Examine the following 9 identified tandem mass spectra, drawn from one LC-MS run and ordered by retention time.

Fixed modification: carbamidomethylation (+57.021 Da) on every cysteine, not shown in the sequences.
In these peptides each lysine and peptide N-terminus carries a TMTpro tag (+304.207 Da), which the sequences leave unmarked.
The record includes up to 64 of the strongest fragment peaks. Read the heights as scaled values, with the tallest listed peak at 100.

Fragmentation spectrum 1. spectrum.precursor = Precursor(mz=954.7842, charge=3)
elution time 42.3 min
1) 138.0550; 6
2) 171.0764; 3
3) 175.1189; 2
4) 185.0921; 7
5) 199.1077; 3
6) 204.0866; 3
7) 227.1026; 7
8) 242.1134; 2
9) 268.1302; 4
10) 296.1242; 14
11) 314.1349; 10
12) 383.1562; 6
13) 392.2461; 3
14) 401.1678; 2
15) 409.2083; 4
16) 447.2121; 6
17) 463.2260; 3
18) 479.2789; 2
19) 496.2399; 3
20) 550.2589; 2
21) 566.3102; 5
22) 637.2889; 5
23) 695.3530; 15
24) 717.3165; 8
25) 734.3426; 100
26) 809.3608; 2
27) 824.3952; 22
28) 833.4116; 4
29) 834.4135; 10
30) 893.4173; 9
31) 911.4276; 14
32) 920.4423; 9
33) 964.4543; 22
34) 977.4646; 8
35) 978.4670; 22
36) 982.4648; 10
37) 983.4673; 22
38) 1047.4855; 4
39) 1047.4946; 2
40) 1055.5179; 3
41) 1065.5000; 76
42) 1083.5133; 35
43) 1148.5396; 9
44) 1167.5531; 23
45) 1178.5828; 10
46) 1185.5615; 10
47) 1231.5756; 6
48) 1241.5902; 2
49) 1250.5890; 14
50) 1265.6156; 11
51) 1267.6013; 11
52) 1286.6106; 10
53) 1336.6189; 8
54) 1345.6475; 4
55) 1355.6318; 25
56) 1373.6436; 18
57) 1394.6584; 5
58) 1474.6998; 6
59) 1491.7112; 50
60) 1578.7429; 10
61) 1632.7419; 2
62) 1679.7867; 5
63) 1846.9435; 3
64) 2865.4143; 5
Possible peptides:
- SSSEESATTTSPESISGSVPSSGSSGR (firm, 99%)
What each peak is:
| m/z | ion |
|---|---|
| 175.1189 | y1 |
| 185.0921 | SP internal |
| 199.1077 | PE-CO internal |
| 227.1026 | PE internal |
| 296.1242 | SPE-H2O internal |
| 314.1349 | SPE internal |
| 392.2461 | b1 |
| 401.1678 | SPES internal |
| 463.2260 | y5 |
| 479.2789 | b2 |
| 550.2589 | y6 |
| 566.3102 | b3 |
| 637.2889 | y7 |
| 695.3530 | b4 |
| 717.3165 | y8-NH3 |
| 734.3426 | y8 |
| 824.3952 | b5 |
| 833.4116 | y9 |
| 893.4173 | b6-H2O |
| 911.4276 | b6 |
| 920.4423 | y10 |
| 964.4543 | b7-H2O |
| 977.4646 | y11 |
| 982.4648 | b7 |
| 1055.5179 | a8 |
| 1065.5000 | b8-H2O |
| 1083.5133 | b8 |
| 1267.6013 | b10-H2O |

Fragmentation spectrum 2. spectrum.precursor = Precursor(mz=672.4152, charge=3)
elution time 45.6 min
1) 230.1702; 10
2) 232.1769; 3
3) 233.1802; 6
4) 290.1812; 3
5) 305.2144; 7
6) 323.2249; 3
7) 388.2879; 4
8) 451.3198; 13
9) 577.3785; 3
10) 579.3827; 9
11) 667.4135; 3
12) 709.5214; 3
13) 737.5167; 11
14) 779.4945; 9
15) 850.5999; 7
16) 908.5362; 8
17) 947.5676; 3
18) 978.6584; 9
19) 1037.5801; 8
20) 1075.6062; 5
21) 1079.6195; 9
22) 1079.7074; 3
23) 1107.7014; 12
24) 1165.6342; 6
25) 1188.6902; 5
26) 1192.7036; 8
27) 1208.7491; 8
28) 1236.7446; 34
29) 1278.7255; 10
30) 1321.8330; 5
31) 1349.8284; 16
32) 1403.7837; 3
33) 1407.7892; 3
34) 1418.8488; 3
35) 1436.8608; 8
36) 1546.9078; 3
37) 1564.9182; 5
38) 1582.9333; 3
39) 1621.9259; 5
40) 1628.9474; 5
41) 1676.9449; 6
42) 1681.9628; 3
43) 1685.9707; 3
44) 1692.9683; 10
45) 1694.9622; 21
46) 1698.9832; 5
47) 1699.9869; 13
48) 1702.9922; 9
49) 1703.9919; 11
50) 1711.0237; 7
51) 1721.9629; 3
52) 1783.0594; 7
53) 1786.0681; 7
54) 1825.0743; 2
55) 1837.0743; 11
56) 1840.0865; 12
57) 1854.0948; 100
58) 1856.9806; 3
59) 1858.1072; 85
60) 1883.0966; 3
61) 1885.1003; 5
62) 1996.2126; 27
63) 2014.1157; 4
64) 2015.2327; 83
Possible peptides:
- KIQEEISQK (firm, 99%)
What each peak is:
| m/z | ion |
|---|---|
| 305.2144 | tag ion |
| 451.3198 | y1 |
| 579.3827 | y2 |
| 709.5214 | a1 |
| 737.5167 | b1 |
| 779.4945 | y4 |
| 850.5999 | b2 |
| 908.5362 | y5 |
| 978.6584 | b3 |
| 1037.5801 | y6 |
| 1079.7074 | a4 |
| 1107.7014 | b4 |
| 1165.6342 | y7 |
| 1208.7491 | a5 |
| 1236.7446 | b5 |
| 1278.7255 | y8 |
| 1321.8330 | a6 |
| 1349.8284 | b6 |
| 1418.8488 | b7-H2O |
| 1436.8608 | b7 |
| 1546.9078 | b8-H2O |
| 1564.9182 | b8 |
| 2015.2327 | precursor |

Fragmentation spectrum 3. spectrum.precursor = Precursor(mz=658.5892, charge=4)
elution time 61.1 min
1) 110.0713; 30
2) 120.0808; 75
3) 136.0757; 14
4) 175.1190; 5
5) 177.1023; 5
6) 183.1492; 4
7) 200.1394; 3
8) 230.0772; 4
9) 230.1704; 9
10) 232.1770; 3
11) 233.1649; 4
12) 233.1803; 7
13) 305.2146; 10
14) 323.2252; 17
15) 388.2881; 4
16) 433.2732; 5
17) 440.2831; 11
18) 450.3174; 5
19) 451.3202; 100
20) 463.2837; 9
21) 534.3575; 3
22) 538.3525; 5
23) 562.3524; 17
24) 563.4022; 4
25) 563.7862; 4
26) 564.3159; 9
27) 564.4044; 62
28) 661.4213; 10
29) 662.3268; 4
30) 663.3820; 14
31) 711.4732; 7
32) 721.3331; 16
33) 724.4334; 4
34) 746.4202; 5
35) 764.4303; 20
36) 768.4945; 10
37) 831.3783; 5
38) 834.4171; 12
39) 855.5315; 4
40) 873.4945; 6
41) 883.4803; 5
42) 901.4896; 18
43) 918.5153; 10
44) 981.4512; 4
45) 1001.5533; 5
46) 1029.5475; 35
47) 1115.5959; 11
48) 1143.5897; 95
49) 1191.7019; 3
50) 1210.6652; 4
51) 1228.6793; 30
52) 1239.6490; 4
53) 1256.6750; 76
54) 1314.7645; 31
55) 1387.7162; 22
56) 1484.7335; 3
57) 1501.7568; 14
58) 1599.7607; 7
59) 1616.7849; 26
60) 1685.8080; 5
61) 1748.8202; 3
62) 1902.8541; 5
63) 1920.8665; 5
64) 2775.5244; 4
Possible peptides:
- GAMVTHQNIMNDCSGFIK (firm, 99%)
What each peak is:
| m/z | ion |
|---|---|
| 110.0713 | H immonium |
| 120.0808 | F immonium |
| 230.0772 | ND internal |
| 305.2146 | tag ion |
| 433.2732 | b2 |
| 451.3202 | y1 |
| 563.7862 | b8-NH3++ |
| 564.3159 | b3 |
| 564.4044 | y2 |
| 663.3820 | b4 |
| 711.4732 | y3 |
| 746.4202 | b5-H2O |
| 764.4303 | b5 |
| 768.4945 | y4 |
| 855.5315 | y5 |
| 873.4945 | a6 |
| 883.4803 | b6-H2O |
| 901.4896 | b6 |
| 1001.5533 | a7 |
| 1029.5475 | b7 |
| 1115.5959 | a8 |
| 1143.5897 | b8 |
| 1228.6793 | a9 |
| 1239.6490 | b9-NH3 |
| 1256.6750 | b9 |
| 1387.7162 | b10 |
| 1484.7335 | b11-NH3 |
| 1501.7568 | b11 |
| 1599.7607 | b12-NH3 |
| 1616.7849 | b12 |
| 1902.8541 | b15-H2O |
| 1920.8665 | b15 |

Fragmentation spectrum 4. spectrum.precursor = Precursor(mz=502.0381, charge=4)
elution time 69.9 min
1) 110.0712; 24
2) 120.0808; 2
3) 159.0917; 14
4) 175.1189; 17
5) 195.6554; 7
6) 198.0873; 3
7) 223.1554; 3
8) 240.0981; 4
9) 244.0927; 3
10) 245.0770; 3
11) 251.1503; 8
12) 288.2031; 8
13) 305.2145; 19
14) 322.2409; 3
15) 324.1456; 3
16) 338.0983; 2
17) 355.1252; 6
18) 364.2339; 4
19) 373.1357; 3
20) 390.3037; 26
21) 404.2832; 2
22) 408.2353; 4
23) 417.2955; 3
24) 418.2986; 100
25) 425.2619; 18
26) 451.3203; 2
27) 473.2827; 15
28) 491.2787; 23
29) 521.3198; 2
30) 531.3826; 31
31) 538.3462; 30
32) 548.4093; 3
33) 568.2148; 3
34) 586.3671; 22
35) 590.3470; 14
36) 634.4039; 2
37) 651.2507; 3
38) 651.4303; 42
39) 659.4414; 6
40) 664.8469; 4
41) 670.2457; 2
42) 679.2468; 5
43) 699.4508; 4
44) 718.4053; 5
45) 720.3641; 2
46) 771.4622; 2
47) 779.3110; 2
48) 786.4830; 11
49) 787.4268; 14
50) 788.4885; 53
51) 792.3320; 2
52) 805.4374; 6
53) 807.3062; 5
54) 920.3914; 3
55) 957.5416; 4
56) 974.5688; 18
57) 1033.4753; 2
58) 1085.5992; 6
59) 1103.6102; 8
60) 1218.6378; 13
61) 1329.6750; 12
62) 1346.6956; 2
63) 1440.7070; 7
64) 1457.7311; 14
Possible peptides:
- IIQQDEWHLLHLR (firm, 99%)
What each peak is:
| m/z | ion |
|---|---|
| 110.0712 | H immonium |
| 159.0917 | W immonium |
| 175.1189 | y1 |
| 223.1554 | HL-CO internal |
| 244.0927 | QD internal |
| 245.0770 | DE internal |
| 251.1503 | HL internal |
| 288.2031 | y2 |
| 305.2145 | tag ion |
| 324.1456 | WH internal |
| 355.1252 | QDE-H2O internal |
| 364.2339 | HLL internal |
| 373.1357 | QDE internal |
| 390.3037 | a1 |
| 408.2353 | y3-NH3 |
| 418.2986 | b1 |
| 425.2619 | y3 |
| 521.3198 | y4-NH3 |
| 531.3826 | b2 |
| 538.3462 | y4 |
| 568.2148 | DEWH internal |
| 634.4039 | y5-NH3 |
| 651.4303 | y5 |
| 659.4414 | b3 |
| 664.8469 | y10-H2O++ |
| 771.4622 | y6-NH3 |
| 788.4885 | y6 |
| 957.5416 | y7-NH3 |
| 974.5688 | y7 |
| 1085.5992 | y8-H2O |
| 1103.6102 | y8 |
| 1218.6378 | y9 |
| 1329.6750 | y10-NH3 |
| 1346.6956 | y10 |
| 1457.7311 | y11-NH3 |

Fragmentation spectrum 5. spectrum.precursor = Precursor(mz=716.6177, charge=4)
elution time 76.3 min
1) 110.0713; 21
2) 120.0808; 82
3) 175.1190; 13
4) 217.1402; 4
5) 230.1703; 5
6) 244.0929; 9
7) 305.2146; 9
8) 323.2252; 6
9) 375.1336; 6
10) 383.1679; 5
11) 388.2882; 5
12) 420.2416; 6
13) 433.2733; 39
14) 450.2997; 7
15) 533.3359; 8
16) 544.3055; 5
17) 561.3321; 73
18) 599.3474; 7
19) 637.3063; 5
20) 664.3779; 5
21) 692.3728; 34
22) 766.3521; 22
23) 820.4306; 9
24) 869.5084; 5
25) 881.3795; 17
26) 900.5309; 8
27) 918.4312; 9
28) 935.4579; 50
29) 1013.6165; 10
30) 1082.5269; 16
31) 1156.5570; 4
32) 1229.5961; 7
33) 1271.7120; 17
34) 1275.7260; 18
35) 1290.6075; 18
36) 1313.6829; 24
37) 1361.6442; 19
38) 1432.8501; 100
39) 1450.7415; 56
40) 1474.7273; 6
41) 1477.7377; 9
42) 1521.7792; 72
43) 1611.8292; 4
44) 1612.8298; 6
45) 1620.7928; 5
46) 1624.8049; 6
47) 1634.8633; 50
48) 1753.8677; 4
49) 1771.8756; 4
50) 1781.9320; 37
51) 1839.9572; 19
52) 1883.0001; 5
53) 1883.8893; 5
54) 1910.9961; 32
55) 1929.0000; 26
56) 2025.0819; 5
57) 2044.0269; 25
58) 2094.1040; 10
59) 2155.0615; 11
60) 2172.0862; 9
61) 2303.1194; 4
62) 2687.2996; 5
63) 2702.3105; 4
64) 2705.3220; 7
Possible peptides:
- QQMQDFFLAHKDEEWFR (firm, 99%)
What each peak is:
| m/z | ion |
|---|---|
| 110.0713 | H immonium |
| 120.0808 | F immonium |
| 175.1190 | y1 |
| 244.0929 | QD internal |
| 305.2146 | tag ion |
| 375.1336 | MQD internal |
| 433.2733 | b1 |
| 533.3359 | a2 |
| 544.3055 | b2-NH3 |
| 561.3321 | b2 |
| 637.3063 | y4 |
| 664.3779 | a3 |
| 692.3728 | b3 |
| 766.3521 | y5 |
| 820.4306 | b4 |
| 881.3795 | y6 |
| 918.4312 | b5-NH3 |
| 935.4579 | b5 |
| 1082.5269 | b6 |
| 1229.5961 | b7 |
| 1313.6829 | y7 |
| 1450.7415 | y8 |
| 1521.7792 | y9 |
| 1634.8633 | y10 |
| 1781.9320 | y11 |
| 1910.9961 | y12-H2O |
| 1929.0000 | y12 |
| 2044.0269 | y13 |
| 2155.0615 | y14-NH3 |
| 2172.0862 | y14 |
| 2303.1194 | y15 |

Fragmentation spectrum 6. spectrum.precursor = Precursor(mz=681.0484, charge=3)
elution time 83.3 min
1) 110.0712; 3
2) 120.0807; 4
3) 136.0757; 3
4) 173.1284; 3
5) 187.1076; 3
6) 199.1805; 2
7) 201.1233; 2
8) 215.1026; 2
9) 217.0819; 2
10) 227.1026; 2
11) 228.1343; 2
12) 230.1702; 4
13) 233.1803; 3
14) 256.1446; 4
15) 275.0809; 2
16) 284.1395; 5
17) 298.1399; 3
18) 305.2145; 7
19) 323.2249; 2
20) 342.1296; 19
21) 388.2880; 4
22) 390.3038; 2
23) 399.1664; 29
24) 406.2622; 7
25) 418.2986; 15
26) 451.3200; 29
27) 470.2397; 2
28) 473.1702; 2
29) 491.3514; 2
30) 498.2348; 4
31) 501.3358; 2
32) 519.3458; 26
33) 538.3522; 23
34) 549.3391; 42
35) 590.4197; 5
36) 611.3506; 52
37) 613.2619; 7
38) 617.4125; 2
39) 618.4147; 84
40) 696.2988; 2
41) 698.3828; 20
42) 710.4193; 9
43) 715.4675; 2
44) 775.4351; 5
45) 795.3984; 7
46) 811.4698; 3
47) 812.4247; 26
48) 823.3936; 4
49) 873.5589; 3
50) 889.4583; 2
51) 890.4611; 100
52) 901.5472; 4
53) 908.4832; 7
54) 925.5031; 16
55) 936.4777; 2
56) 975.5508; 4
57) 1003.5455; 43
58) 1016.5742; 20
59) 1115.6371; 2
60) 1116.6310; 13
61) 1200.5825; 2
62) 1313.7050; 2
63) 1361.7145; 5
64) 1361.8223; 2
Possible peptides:
- IMPEDIIINCSK (firm, 99%)
What each peak is:
| m/z | ion |
|---|---|
| 227.1026 | PE internal |
| 228.1343 | IN internal |
| 275.0809 | NC internal |
| 305.2145 | tag ion |
| 342.1296 | PED internal |
| 390.3038 | a1 |
| 418.2986 | b1 |
| 451.3200 | y1 |
| 473.1702 | MPED internal |
| 538.3522 | y2 |
| 549.3391 | b2 |
| 698.3828 | y3 |
| 775.4351 | b4 |
| 795.3984 | y4-NH3 |
| 812.4247 | y4 |
| 890.4611 | b5 |
| 908.4832 | y5-NH3 |
| 925.5031 | y5 |
| 975.5508 | a6 |
| 1003.5455 | b6 |
| 1116.6310 | b7 |

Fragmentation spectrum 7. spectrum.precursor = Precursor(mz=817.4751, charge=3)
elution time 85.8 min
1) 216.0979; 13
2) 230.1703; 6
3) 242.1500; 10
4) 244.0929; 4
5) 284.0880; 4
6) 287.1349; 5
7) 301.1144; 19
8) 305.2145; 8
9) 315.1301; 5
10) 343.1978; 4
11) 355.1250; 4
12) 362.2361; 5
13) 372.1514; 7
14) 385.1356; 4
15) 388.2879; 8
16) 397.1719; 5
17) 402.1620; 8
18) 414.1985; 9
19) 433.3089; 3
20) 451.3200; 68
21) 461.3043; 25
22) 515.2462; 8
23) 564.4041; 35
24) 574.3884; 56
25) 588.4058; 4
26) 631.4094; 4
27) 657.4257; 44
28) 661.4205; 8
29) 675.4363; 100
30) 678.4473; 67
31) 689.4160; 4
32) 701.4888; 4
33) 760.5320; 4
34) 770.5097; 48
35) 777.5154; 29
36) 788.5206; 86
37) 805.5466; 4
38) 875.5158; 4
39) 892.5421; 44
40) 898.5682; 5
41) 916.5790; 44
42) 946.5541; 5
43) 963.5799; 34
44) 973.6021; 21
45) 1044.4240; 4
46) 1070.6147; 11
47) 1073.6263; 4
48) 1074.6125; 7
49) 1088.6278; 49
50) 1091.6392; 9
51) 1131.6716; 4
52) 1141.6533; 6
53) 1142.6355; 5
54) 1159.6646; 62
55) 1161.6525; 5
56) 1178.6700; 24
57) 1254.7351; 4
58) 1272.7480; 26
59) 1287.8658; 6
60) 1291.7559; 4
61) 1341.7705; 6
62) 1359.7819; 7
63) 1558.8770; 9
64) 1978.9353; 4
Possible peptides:
- GVLTLQGDALSQADVNLK (firm, 99%)
What each peak is:
| m/z | ion |
|---|---|
| 216.0979 | SQ internal |
| 242.1500 | LQ internal |
| 244.0929 | GDA internal |
| 287.1349 | SQA internal |
| 301.1144 | QGD internal |
| 305.2145 | tag ion |
| 315.1301 | QAD internal |
| 343.1978 | TLQ internal |
| 362.2361 | b1 |
| 372.1514 | QGDA internal |
| 402.1620 | SQAD internal |
| 414.1985 | LQGD internal |
| 433.3089 | a2 |
| 451.3200 | y1 |
| 461.3043 | b2 |
| 564.4041 | y2 |
| 574.3884 | b3 |
| 657.4257 | b4-H2O |
| 661.4205 | y3-NH3 |
| 675.4363 | b4 |
| 678.4473 | y3 |
| 770.5097 | b5-H2O |
| 777.5154 | y4 |
| 788.5206 | b5 |
| 875.5158 | y5-NH3 |
| 892.5421 | y5 |
| 898.5682 | b6-H2O |
| 916.5790 | b6 |
| 946.5541 | y6-NH3 |
| 963.5799 | y6 |
| 973.6021 | b7 |
| 1070.6147 | b8-H2O |
| 1073.6263 | y7-H2O |
| 1074.6125 | y7-NH3 |
| 1088.6278 | b8 |
| 1091.6392 | y7 |
| 1131.6716 | a9 |
| 1141.6533 | b9-H2O |
| 1142.6355 | b9-NH3 |
| 1159.6646 | b9 |
| 1161.6525 | y8-NH3 |
| 1178.6700 | y8 |
| 1254.7351 | b10-H2O |
| 1272.7480 | b10 |
| 1291.7559 | y9 |
| 1341.7705 | b11-H2O |
| 1359.7819 | b11 |
| 1558.8770 | b13 |
Apparently also in the isolation window: VLALPGKPPFLTQLHSCFQTMDR (4+, m/z 816.95): b3 588.4058, b4 701.4888, y8 1044.4240, b7 1287.8658

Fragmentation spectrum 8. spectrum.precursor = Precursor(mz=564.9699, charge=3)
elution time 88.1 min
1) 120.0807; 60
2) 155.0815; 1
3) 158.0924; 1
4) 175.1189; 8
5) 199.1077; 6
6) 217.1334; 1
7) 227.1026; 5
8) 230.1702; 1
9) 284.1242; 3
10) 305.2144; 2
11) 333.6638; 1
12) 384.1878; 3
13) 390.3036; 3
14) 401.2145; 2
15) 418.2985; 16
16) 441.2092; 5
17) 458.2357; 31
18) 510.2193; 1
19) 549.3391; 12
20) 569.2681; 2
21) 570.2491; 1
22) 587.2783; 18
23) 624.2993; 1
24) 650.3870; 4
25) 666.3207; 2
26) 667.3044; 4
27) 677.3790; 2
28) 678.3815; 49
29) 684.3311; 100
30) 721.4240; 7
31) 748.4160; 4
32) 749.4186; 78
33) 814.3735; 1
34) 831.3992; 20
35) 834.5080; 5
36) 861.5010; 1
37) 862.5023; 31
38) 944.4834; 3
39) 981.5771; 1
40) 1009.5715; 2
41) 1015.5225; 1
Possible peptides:
- LMEALFPEGPER (firm, 99%)
What each peak is:
| m/z | ion |
|---|---|
| 120.0807 | F immonium |
| 155.0815 | GP internal |
| 158.0924 | y1-NH3 |
| 175.1189 | y1 |
| 199.1077 | PE-CO internal |
| 227.1026 | PE internal |
| 284.1242 | PEG internal |
| 305.2144 | tag ion |
| 333.6638 | y6-H2O++ |
| 384.1878 | y3-NH3 |
| 390.3036 | a1 |
| 401.2145 | y3 |
| 418.2985 | b1 |
| 441.2092 | y4-NH3 |
| 458.2357 | y4 |
| 510.2193 | PEGPE internal |
| 549.3391 | b2 |
| 569.2681 | y5-H2O |
| 570.2491 | y5-NH3 |
| 587.2783 | y5 |
| 650.3870 | a3 |
| 666.3207 | y6-H2O |
| 667.3044 | y6-NH3 |
| 678.3815 | b3 |
| 684.3311 | y6 |
| 721.4240 | a4 |
| 749.4186 | b4 |
| 814.3735 | y7-NH3 |
| 831.3992 | y7 |
| 834.5080 | a5 |
| 862.5023 | b5 |
| 944.4834 | y8 |
| 981.5771 | a6 |
| 1009.5715 | b6 |
| 1015.5225 | y9 |

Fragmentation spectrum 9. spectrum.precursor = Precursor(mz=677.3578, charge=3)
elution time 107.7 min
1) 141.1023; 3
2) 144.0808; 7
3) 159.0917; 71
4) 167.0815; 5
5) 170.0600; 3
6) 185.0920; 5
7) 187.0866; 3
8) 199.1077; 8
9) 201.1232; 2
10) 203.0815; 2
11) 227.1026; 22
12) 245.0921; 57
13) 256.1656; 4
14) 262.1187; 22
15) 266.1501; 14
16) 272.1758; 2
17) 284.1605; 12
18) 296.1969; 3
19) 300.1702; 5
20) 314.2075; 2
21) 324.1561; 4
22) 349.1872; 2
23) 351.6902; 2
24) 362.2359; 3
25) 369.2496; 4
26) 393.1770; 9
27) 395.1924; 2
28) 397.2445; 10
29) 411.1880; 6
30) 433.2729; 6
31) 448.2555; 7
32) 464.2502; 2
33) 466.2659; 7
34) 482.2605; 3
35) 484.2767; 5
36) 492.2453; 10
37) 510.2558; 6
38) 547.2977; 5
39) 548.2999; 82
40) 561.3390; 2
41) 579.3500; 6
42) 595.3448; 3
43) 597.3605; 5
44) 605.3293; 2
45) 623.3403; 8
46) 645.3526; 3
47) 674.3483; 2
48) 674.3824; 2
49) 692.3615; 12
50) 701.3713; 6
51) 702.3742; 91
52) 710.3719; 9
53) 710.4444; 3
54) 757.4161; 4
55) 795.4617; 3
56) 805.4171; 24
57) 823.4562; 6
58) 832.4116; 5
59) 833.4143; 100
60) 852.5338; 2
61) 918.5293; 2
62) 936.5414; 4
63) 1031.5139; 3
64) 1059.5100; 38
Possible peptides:
- GADPGMPEPSVLSLLWG (firm, 99%)
What each peak is:
| m/z | ion |
|---|---|
| 159.0917 | W immonium |
| 167.0815 | PS-H2O internal |
| 185.0920 | PS internal |
| 199.1077 | PE-CO internal |
| 201.1232 | LS internal |
| 227.1026 | PE internal |
| 262.1187 | y2 |
| 266.1501 | PSV-H2O internal |
| 272.1758 | LW-CO internal |
| 284.1605 | PSV internal |
| 296.1969 | LSL-H2O internal |
| 300.1702 | LW internal |
| 314.2075 | LSL internal |
| 324.1561 | PEP internal |
| 362.2359 | b1 |
| 397.2445 | PSVL internal |
| 411.1880 | PEPS internal |
| 433.2729 | b2 |
| 484.2767 | PSVLS internal |
| 510.2558 | PEPSV internal |
| 548.2999 | b3 |
| 597.3605 | PSVLSL internal |
| 623.3403 | PEPSVL internal |
| 645.3526 | b4 |
| 674.3824 | a5 |
| 702.3742 | b5 |
| 805.4171 | a6 |
| 833.4143 | b6 |
| 1031.5139 | a8 |
| 1059.5100 | b8 |

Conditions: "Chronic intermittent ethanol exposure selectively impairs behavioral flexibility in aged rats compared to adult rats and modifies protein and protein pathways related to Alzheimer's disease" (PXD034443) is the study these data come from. Derived from Rattus norvegicus. Young adult (8 weeks) and aged (70 weeks) rats received ethanol or water by gavage every other day ten times, then were tested for spatial memory and behavioral flexibility. Hippocampal proteomes and phosphoproteomes were compared between ethanol- and water-treated rats within each age group using TMTpro multiplexing, with one plex per age group fractionated into many runs. Experimental condition: material: hippocampus; time: aged (70 weeks old at start); tmt mix: ethanol gavage and water gavage rats; fraction: 7. The protein sample was treated with trypsin for digestion. The experiment used Q Exactive HF as its mass spectrometer.